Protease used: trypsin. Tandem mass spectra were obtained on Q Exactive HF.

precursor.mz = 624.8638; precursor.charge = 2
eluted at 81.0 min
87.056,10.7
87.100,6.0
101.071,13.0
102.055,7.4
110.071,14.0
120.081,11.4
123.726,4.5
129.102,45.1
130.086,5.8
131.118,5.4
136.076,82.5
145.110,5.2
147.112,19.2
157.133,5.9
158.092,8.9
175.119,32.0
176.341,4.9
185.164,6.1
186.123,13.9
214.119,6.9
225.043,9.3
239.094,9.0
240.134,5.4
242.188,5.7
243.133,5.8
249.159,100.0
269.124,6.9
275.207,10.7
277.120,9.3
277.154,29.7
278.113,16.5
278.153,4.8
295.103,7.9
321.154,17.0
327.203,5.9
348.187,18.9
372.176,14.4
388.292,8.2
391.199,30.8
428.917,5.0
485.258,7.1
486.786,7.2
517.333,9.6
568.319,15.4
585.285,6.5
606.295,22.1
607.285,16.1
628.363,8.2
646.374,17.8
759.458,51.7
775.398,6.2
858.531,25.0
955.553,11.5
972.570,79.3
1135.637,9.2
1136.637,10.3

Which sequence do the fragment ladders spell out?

For the precursor at m/z 624.8638 in charge state 2+, the neutral mass is 1247.713 Da.

y ions, from the C-terminus, starting at water plus a proton (19.018):
y1 147.112: +128.094 = K
y2 275.207: +128.095 = K
y3 388.292: +113.085 = L/I
y4 517.333: +129.041 = E
y5 646.374: +129.041 = E
y6 759.458: +113.084 = L/I
y7 858.531: +99.073 = V
y8 972.570: +114.039 = N
y9 1135.637: +163.067 = Y
The last y ion falls 113.08 short of MH+, which corresponds to L/I

b-ion series, N-terminus onward, starting at 1.007 (a proton):
b2 277.154: +276.147 = maybe L/I + Y; order not shown
b3 391.199: +114.045 = N

matched_peptide = LYNVLEELKK; calculated_mass = 1247.713 Da. These steps cannot tell L from I.

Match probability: 99%
Fragment matches: immonium N (87.056); immonium E (102.055); y1-H2O (129.102); y1-NH3 (130.086); immonium Y (136.076); y1 (147.112); internal-NV-CO (186.123); internal-NV (214.119); internal-LK (242.188); internal-LE (243.133); a2 (249.159); y2 (275.207); b2 (277.154); internal-YN (278.113); internal-NVL (327.203); internal-LEE (372.176); y3 (388.292); b3 (391.199); internal-LEEL (485.258); y8^2 (486.786); y4 (517.333); y9^2 (568.319); y5-H2O (628.363); y5 (646.374); y6 (759.458); y7 (858.531); y8-NH3 (955.553); y8 (972.570); y9 (1135.637); y9 iso1 (1136.637)